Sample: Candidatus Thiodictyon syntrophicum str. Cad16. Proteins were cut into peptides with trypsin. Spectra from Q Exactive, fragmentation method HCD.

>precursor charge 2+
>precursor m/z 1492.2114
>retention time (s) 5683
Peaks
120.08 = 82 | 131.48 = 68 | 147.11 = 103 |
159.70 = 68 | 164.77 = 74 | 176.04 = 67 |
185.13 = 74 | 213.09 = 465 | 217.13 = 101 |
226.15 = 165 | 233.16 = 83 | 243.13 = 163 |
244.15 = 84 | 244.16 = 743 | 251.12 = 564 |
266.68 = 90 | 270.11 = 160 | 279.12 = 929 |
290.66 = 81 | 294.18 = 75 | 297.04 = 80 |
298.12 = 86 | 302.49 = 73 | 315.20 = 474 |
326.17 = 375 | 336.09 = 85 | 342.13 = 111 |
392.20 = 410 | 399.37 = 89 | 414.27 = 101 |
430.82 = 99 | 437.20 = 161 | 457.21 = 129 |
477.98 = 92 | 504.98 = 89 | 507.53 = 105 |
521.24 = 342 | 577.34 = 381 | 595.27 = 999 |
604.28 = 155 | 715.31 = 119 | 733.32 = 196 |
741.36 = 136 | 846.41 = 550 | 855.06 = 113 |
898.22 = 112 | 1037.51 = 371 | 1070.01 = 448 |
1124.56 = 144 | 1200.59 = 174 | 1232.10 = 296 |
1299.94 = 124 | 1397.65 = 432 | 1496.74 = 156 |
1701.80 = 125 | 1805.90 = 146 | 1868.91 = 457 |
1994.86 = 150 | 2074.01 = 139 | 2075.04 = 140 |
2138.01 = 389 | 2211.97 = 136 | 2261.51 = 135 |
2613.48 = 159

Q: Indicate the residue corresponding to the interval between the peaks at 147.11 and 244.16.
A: Delta = 97.05; match: proline (P) (residue mass 97.05).

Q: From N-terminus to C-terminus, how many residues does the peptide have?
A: Its length is 27 residues.

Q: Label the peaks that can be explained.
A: 147.11 = y1, 244.16 = y2, 315.20 = y3, 414.27 = y4, 577.34 = y5, 1124.56 = y10, 1397.65 = y13, 1868.91 = y17, 2138.01 = y20, 1232.10 = y23++, 279.12 = b2, 392.20 = b3, 521.24 = b4, 733.32 = b6, 846.41 = b7, 226.15 = y2-H2O, 2074.01 = y20-CH4SO, 715.31 = b6-H2O, 251.12 = a2, 185.13 = int. LA, 213.09 = int. PD, 243.13 = int. IE, 270.11 = int. PGD, 326.17 = int. PDL, 342.13 = int. EPD, 595.27 = int. PDLPGD, 120.08 = imm(F)

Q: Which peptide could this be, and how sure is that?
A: MFIEPDLPGDPFQVSDADTM[Oxidation]LAYVAPK [99%]

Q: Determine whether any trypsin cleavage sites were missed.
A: No.